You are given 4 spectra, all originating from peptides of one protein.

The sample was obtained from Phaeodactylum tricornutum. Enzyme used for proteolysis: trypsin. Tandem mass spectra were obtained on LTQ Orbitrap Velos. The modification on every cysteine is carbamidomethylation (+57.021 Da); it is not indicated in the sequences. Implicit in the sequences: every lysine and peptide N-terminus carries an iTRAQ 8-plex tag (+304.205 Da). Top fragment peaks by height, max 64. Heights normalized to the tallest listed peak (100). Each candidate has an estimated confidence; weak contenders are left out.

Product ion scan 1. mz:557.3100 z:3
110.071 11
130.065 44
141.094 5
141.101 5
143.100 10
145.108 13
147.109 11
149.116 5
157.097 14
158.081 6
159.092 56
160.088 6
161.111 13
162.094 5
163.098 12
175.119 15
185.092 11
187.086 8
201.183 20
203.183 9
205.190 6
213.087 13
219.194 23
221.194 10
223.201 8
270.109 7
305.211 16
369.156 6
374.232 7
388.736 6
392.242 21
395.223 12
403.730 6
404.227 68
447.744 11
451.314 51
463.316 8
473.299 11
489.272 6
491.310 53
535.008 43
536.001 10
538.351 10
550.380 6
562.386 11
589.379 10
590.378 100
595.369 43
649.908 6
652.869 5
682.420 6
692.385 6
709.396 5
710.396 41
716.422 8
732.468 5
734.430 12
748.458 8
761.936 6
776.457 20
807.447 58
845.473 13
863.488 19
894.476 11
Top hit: SVVWSPDGSK 0.90
Fragment ions: y1+ = 451.314, y2+ = 538.351, y3+ = 595.369, y4+ = 710.396, y5+ = 807.447, y5++ = 404.227, y6+ = 894.476, y6++ = 447.744, b1+ = 392.242, b2+ = 491.310, b3+ = 590.378, b4+ = 776.457, b5+ = 863.488, y4-H2O+ = 692.385, y5-H2O++ = 395.223, b2-H2O+ = 473.299, b5-H2O+ = 845.473, a2+ = 463.316, a3+ = 562.386, a4+ = 748.458, int(SP-CO) = 157.097, int(SP) = 185.092, int(PD) = 213.087, int(PDG) = 270.109, imm W = 159.092, tag ion = 305.211

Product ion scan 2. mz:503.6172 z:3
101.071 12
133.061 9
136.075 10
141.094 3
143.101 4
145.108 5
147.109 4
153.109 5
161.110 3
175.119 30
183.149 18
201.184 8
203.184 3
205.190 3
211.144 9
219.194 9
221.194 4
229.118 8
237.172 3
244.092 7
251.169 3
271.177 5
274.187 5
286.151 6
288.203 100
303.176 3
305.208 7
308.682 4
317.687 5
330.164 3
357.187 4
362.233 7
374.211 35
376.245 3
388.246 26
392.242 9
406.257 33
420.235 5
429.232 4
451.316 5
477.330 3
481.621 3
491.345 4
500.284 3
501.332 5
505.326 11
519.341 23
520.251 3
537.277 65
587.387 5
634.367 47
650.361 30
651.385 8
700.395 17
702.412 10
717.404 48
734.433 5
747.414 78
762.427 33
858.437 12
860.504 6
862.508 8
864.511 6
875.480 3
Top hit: TLDQPLYAQR 0.99
Fragment ions: y1+ = 175.119, y2+ = 303.176, y3+ = 374.211, y4+ = 537.277, y5+ = 650.361, y6+ = 747.414, y7+ = 875.480, b1+ = 406.257, b2+ = 519.341, b3+ = 634.367, b4+ = 762.427, y2-NH3+ = 286.151, y3-NH3+ = 357.187, y4-NH3+ = 520.251, y7-NH3+ = 858.437, b2-H2O+ = 501.332, a2+ = 491.345, a4+ = 734.433, int(PL-CO) = 183.149, int(PL) = 211.144, int(LD) = 229.118, int(DQ) = 244.092, imm Q = 101.071, imm Y = 136.075

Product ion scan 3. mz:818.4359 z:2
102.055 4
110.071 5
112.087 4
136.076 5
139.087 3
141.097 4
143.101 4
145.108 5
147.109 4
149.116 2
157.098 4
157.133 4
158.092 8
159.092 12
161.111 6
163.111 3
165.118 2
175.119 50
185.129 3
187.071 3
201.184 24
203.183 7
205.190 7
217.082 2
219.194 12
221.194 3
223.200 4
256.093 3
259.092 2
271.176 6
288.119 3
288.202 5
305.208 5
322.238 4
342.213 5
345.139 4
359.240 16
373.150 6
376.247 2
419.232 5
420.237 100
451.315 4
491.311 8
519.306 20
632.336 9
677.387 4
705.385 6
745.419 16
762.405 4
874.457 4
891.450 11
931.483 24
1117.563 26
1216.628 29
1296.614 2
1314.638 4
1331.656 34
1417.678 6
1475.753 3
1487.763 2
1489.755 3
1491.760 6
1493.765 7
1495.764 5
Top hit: DVWGELGSEALR 0.99
Fragment ions: y1+ = 175.119, y2+ = 288.202, y3+ = 359.240, y6+ = 632.336, y7+ = 745.419, y8+ = 874.457, y9+ = 931.483, y10+ = 1117.563, y11+ = 1216.628, b1+ = 420.237, b2+ = 519.306, b3+ = 705.385, b4+ = 762.405, b5+ = 891.450, y1-NH3+ = 158.092, y2-NH3+ = 271.176, y3-NH3+ = 342.213, a2+ = 491.311, a3+ = 677.387, int(AL-CO) = 157.133, int(AL) = 185.129, int(GE) = 187.071, int(SE) = 217.082, int(SEA) = 288.119, int(GSEA) = 345.139, int(WGE) = 373.150, imm E = 102.055, imm R-NH3 = 112.087, imm W = 159.092

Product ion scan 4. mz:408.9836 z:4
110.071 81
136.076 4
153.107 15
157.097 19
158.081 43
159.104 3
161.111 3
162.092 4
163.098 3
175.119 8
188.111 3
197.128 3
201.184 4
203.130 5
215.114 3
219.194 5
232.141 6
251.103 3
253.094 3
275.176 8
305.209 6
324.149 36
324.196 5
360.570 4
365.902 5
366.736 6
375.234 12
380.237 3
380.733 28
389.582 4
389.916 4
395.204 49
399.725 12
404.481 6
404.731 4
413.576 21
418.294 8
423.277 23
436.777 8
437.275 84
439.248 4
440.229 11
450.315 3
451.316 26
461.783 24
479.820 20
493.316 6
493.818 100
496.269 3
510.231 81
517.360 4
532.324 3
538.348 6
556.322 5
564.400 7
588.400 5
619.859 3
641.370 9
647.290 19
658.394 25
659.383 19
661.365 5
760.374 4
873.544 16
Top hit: GRELLLHDYGR 0.99
Fragment ions: y1+ = 175.119, y2+ = 232.141, y3+ = 395.204, y4+ = 510.231, y5+ = 647.290, y5++ = 324.149, y6+ = 760.374, b3++ = 324.196, b4++ = 380.733, b5+ = 873.544, b5++ = 437.275, b6++ = 493.818, b7+++ = 375.234, b8++ = 619.859, b8+++ = 413.576, y2-NH3+ = 215.114, precursor-H2O++++ = 404.481, precursor-NH3++++ = 404.731, int(HD) = 253.094, imm H = 110.071, imm Y = 136.076

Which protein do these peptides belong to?
Coatomer subunit alpha (PHATRDRAFT_21929, B7G4Z7).

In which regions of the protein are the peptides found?
GRELLLHDYGR (348-358), SVVWSPDGSK (516-525), TLDQPLYAQR (593-602), DVWGELGSEALR (712-723).

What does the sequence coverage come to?
They account for 43 of the protein's 1270 residues (3%).